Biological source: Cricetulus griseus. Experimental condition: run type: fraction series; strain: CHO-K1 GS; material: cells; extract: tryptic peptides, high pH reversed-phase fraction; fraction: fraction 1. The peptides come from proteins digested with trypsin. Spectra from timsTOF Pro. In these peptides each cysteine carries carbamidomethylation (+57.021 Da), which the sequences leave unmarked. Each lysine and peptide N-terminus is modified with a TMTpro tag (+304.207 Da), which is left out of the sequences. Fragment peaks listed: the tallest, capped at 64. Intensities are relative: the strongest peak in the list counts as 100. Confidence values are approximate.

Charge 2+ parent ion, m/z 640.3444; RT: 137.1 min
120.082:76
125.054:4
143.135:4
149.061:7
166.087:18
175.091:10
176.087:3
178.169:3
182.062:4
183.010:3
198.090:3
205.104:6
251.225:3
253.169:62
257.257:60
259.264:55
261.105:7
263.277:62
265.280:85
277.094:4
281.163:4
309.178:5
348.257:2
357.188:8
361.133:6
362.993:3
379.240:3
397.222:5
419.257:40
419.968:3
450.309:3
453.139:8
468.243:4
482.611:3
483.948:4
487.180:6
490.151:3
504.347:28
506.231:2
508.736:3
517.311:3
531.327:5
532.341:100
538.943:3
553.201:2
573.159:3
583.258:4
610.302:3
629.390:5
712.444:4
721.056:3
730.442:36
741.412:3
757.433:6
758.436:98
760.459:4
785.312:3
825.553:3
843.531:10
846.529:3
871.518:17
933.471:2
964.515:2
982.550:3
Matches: {"NIPELQDF": "high, 95%"}
Modifications: only the fixed ones
Molecular formula: C52[13C]7H91N11[15N]2O18
Calculated mass: 1278.6781 Da
Precursor error: -3.0 ppm
Bond coverage: 6 of 7
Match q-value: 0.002
Measured neutral mass: 1278.674 Da
Stretches of unproven order: Q6-D7
Peak annotations: {"y1": 166.087, "b1": 419.257, "b2": 532.341, "b3": 629.390, "b4": 758.436, "b5": 871.518, "b4-NH3": 741.412, "b6-NH3": 982.550, "a2": 504.347, "a4": 730.442, "a5": 843.531, "int(PELQ)": 468.243, "Imm-F": 120.082}